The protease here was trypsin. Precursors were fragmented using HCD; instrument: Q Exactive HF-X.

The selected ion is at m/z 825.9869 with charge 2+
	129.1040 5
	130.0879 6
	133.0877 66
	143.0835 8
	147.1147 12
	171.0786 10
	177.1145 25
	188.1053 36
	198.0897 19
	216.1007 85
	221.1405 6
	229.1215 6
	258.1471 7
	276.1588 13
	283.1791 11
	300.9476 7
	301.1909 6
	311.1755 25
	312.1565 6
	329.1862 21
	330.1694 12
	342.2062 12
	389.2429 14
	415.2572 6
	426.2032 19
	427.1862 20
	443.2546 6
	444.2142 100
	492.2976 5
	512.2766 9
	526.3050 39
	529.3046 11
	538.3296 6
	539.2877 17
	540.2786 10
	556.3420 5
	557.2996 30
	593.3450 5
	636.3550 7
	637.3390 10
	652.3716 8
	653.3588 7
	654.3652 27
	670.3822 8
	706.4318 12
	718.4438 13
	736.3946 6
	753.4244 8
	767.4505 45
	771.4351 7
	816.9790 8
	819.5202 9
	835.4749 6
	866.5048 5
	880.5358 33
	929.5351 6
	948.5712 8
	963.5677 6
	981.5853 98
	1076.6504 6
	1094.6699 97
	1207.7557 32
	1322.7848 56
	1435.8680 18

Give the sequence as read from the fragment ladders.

The precursor's neutral mass is 1649.959 Da, given m/z 825.9869 and charge 2+.

y series from the C-terminal end, starting value H2O + H+ (19.018):
y1 147.1147: +128.0969 = K
y2 276.1588: +129.0441 = E
y3 389.2429: +113.0841 = L/I
y4 526.3050: +137.0621 = H
y5 654.3652: +128.0602 = Q
y6 767.4505: +113.0853 = L/I
y7 880.5358: +113.0853 = L/I
y8 981.5853: +101.0495 = T
y9 1094.6699: +113.0846 = L/I
y10 1207.7557: +113.0858 = L/I
y11 1322.7848: +115.0291 = D
y12 1435.8680: +113.0832 = L/I
MH+ - last y ion: 215.10 = maybe N + T, or Q + S; order not shown

b ladder, read from the N-terminal end, beginning with a proton (1.007):
b2 216.1007: +215.0934 = maybe N + T, or Q + S; order not shown
b3 329.1862: +113.0855 = L/I
b4 444.2142: +115.0280 = D
b5 557.2996: +113.0854 = L/I
b6 670.3822: +113.0826 = L/I
b7 771.4351: +101.0529 = T

From these steps alone: (215.0934 Da)LDLLTLLQHLEK. Read L as L or I.

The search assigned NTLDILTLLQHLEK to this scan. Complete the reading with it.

Gap 215.0934 -> NT (215.091)
The whole peptide comes to 1649.935 Da, against 1649.959 measured.

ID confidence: very high, 99%
Explained peaks: y1 at 147.1147, y2 at 276.1588, y3 at 389.2429, y4 at 526.3050, y5 at 654.3652, y6 at 767.4505, y7 at 880.5358, y8 at 981.5853, y9 at 1094.6699, y10 at 1207.7557, y11 at 1322.7848, y12 at 1435.8680, y12 2+ at 718.4438, b2 at 216.1007, b3 at 329.1862, b4 at 444.2142, b5 at 557.2996, b6 at 670.3822, b7 at 771.4351, y1-H2O at 129.1040, y1-NH3 at 130.0879, y2-H2O at 258.1471, y5-H2O at 636.3550, y5-NH3 at 637.3390, y8-H2O at 963.5677, y9-H2O at 1076.6504, b2-H2O at 198.0897, b3-H2O at 311.1755, b3-NH3 at 312.1565, b4-H2O at 426.2032, b4-NH3 at 427.1862, b5-H2O at 539.2877, b5-NH3 at 540.2786, b6-H2O at 652.3716, b6-NH3 at 653.3588, b7-H2O at 753.4244, b8-H2O at 866.5048, a2 at 188.1053, a3 at 301.1909, a5 at 529.3046, prec-H2O 2+ at 816.9790, internal LD at 229.1215, internal TLD at 330.1694, internal LDI at 342.2062, internal TLDI at 443.2546, internal LLQH at 492.2976